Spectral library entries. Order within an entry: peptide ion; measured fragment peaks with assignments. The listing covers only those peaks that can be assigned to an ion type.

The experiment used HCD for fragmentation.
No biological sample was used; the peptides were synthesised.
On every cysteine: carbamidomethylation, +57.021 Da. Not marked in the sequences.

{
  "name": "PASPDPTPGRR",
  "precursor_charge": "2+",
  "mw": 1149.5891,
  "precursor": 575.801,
  "ions": [[112.086, 3, "immonium R-NH3"], [141.102, 15, "a(2)"], [169.097, 29, "b(2)"], [171.112, 6, "int. PT-CO"], [175.119, 27, "y(1)"], [185.091, 3, "int. SP"], [199.107, 5, "int. PT"], [213.086, 11, "int. PD"], [238.118, 2, "b(3)-H2O"], [256.129, 43, "b(3)"], [282.107, 3, "int. SPD-H2O"], [293.673, 4, "y(5)^2+"], [300.119, 18, "int. SPD"], [311.183, 3, "int. PGR"], [333.195, 13, "y(6)-H2O^2+"], [342.200, 100, "y(6)^2+"], [439.731, 3, "y(8)-NH3^2+"], [448.239, 14, "y(8)^2+"], [450.199, 6, "b(5)-H2O"], [468.206, 31, "b(5)"], [468.271, 4, "y(4)-NH3"], [485.296, 17, "y(4)"], [491.757, 11, "y(9)^2+"], [509.284, 16, "int. PTPGR"], [566.798, 7, "p-H2O^2+"], [586.341, 3, "y(5)"], [665.384, 7, "y(6)-H2O"], [666.370, 27, "y(6)-NH3"], [683.394, 69, "y(6)"], [878.449, 4, "y(8)-NH3"], [895.474, 6, "y(8)"], [965.476, 4, "y(9)-NH3"], [1036.521, 4, "y(10)-NH3"]]
}
Chance of being right: 0.99

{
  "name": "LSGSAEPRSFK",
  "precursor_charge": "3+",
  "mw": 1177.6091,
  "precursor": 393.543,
  "ions": [[117.066, 3, "int. SG-CO"], [129.102, 5, "y(1)-H2O"], [130.086, 4, "y(1)-NH3"], [131.081, 2, "int. SA-CO"], [145.061, 8, "int. SG"], [147.113, 7, "y(1)"], [159.077, 3, "int. SA"], [173.093, 2, "int. AE-CO"], [173.128, 19, "a(2)"], [198.087, 8, "int. GSA-H2O"], [201.088, 5, "int. AE"], [201.123, 12, "b(2)"], [214.082, 5, "int. SGS-H2O"], [216.098, 2, "int. GSA"], [232.093, 7, "int. SGS"], [240.134, 1, "b(3)-H2O"], [288.119, 2, "int. SAE"], [294.181, 1, "y(2)"], [303.130, 3, "int. SGSA"], [317.687, 15, "y(5)^2+"], [345.139, 2, "int. GSAE"], [373.204, 2, "y(6)-H2O^2+"], [382.209, 4, "y(6)^2+"], [417.727, 12, "y(7)^2+"], [452.238, 5, "y(8)-H2O^2+"], [461.243, 24, "y(8)^2+"], [480.749, 7, "y(9)-H2O^2+"], [488.261, 2, "int. PRSF"], [489.754, 62, "y(9)^2+"], [524.265, 15, "y(10)-H2O^2+"], [533.270, 100, "y(10)^2+"], [537.314, 2, "y(4)"], [616.357, 5, "y(5)-H2O"], [634.367, 61, "y(5)"], [745.399, 2, "y(6)-H2O"], [763.410, 14, "y(6)"], [834.447, 13, "y(7)"], [921.477, 5, "y(8)"], [978.501, 1, "y(9)"]]
}
Chance of being right: 0.99

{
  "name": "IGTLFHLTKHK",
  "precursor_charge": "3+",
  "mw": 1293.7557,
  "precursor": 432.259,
  "ions": [[110.071, 45, "immonium H"], [120.081, 56, "immonium F"], [129.102, 100, "y(1)-H2O"], [130.086, 25, "y(1)-NH3"], [143.118, 70, "a(2)"], [147.113, 45, "y(1)"], [171.113, 39, "b(2)"], [187.144, 14, "int. TL-CO"], [215.138, 10, "int. TL"], [254.149, 31, "b(3)-H2O"], [266.161, 23, "y(2)-H2O"], [272.165, 12, "b(3)"], [284.171, 34, "y(2)"], [373.227, 16, "y(6)-H2O^2+"], [382.236, 13, "y(6)^2+"], [398.217, 12, "int. LFH"], [455.770, 16, "y(7)^2+"], [513.315, 20, "y(4)"], [562.834, 13, "y(9)^2+"], [582.339, 49, "y(10)-H2O^2+"], [591.344, 62, "y(10)^2+"], [626.399, 27, "y(5)"], [669.367, 13, "b(6)"], [763.461, 27, "y(6)"], [910.529, 14, "y(7)"]]
}
Chance of being right: 0.99

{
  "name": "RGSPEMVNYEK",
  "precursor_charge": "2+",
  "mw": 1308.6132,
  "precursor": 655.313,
  "ions": [[102.055, 6, "immonium E"], [104.053, 2, "immonium M"], [129.102, 30, "y(1)-H2O"], [130.086, 24, "y(1)-NH3"], [136.076, 57, "immonium Y"], [147.113, 45, "y(1)"], [214.117, 6, "int. VN"], [250.119, 7, "int. NY-CO"], [258.145, 30, "y(2)-H2O"], [265.118, 5, "int. YE-CO"], [276.155, 28, "y(2)"], [278.113, 9, "int. NY"], [293.113, 7, "int. YE"], [301.162, 6, "b(3)"], [329.651, 6, "b(6)^2+"], [345.159, 3, "int. MVN"], [379.187, 14, "b(7)^2+"], [436.210, 7, "b(8)^2+"], [439.219, 24, "y(3)"], [499.260, 3, "a(5)"], [510.229, 2, "b(5)-NH3"], [517.740, 13, "b(9)^2+"], [527.256, 31, "b(5)"], [536.235, 7, "y(4)-NH3"], [553.261, 22, "y(4)"], [630.301, 7, "a(6)"], [641.273, 4, "b(6)-NH3"], [646.308, 17, "p-H2O^2+"], [646.802, 45, "p-NH3^2+"], [652.330, 6, "y(5)"], [658.297, 63, "b(6)"], [729.371, 30, "a(7)"], [740.342, 3, "b(7)-NH3"], [757.366, 59, "b(7)"], [783.369, 5, "y(6)"], [843.410, 10, "a(8)"], [854.386, 8, "b(8)-NH3"], [871.409, 100, "b(8)"], [1006.476, 36, "a(9)"], [1009.465, 5, "y(8)"], [1017.450, 3, "b(9)-NH3"], [1034.473, 36, "b(9)"], [1135.518, 21, "y(10)-H2O"], [1146.494, 5, "b(10)-NH3"], [1153.515, 3, "y(10)"], [1163.514, 51, "b(10)"]]
}
Chance of being right: 0.99

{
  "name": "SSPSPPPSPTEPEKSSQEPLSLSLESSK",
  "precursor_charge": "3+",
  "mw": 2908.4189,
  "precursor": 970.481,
  "ions": [[147.076, 6, "a(2)"], [175.070, 6, "b(2)"], [254.114, 16, "b(3)-H2O"], [264.133, 8, "int. PSP-H2O"], [272.123, 7, "b(3)"], [282.144, 8, "int. PSP"], [321.176, 9, "y(3)"], [341.146, 13, "b(4)-H2O"], [359.156, 20, "b(4)"], [379.197, 13, "int. PSPP"], [438.197, 7, "b(5)-H2O"], [456.207, 8, "b(5)"], [530.799, 12, "y(10)^2+"], [563.293, 5, "y(5)"], [650.333, 14, "y(6)"], [737.341, 5, "b(8)"], [763.420, 6, "y(7)"], [810.421, 8, "y(15)^2+"], [850.466, 13, "y(8)"], [923.472, 24, "y(17)^2+"], [925.429, 7, "b(18)^2+"], [941.471, 6, "y(27)^3+"], [964.480, 9, "p-H2O^3+"], [1060.587, 58, "y(10)"], [1087.055, 25, "y(20)^2+"], [1087.548, 37, "y(20)^2+ 13C"], [1130.565, 6, "b(22)^2+"], [1131.064, 10, "b(22)^2+ 13C"], [1179.103, 40, "y(22)^2+"], [1189.631, 9, "y(11)"], [1218.612, 8, "y(23)-H2O^2+"], [1227.613, 100, "y(23)^2+"], [1267.143, 6, "y(24)-H2O^2+"], [1276.138, 85, "y(24)^2+"], [1319.666, 20, "y(25)^2+"], [1368.182, 7, "y(26)^2+"], [1404.732, 6, "y(13)"], [1491.726, 10, "y(14)"]]
}
Chance of being right: 0.99

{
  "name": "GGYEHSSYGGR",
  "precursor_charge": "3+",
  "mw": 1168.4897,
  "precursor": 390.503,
  "ions": [[110.071, 35, "immonium H"], [112.087, 2, "immonium R-NH3"], [115.050, 13, "b(2)"], [136.075, 100, "immonium Y"], [158.092, 10, "y(1)-NH3"], [175.118, 12, "y(1)"], [197.102, 2, "int. HS-CO"], [207.087, 2, "int. HS-H2O"], [215.113, 3, "y(2)-NH3"], [225.098, 7, "int. HS"], [226.617, 2, "y(4)^2+"], [232.140, 6, "y(2)"], [239.113, 3, "int. EH-CO"], [249.097, 22, "int. EH-H2O"], [267.108, 20, "int. EH"], [272.134, 10, "y(3)-NH3"], [289.161, 56, "y(3)"], [336.128, 7, "int. EHS-H2O"], [354.141, 2, "int. EHS"], [373.171, 17, "y(7)-H2O^2+"], [382.177, 26, "y(7)^2+"], [412.162, 2, "int. YEH-H2O"], [430.171, 5, "int. YEH"], [435.198, 3, "y(4)-NH3"], [437.692, 16, "y(8)-H2O^2+"], [446.697, 6, "y(8)^2+"], [452.224, 20, "y(4)"], [521.246, 2, "y(5)-H2O"], [522.235, 2, "y(5)-NH3"], [528.231, 3, "y(9)^2+"], [539.255, 24, "y(5)"], [556.740, 2, "y(10)^2+"], [608.278, 8, "y(6)-H2O"], [626.288, 63, "y(6)"], [700.265, 2, "b(7)-H2O"], [763.346, 11, "y(7)"], [892.387, 2, "y(8)"]]
}
Chance of being right: 0.99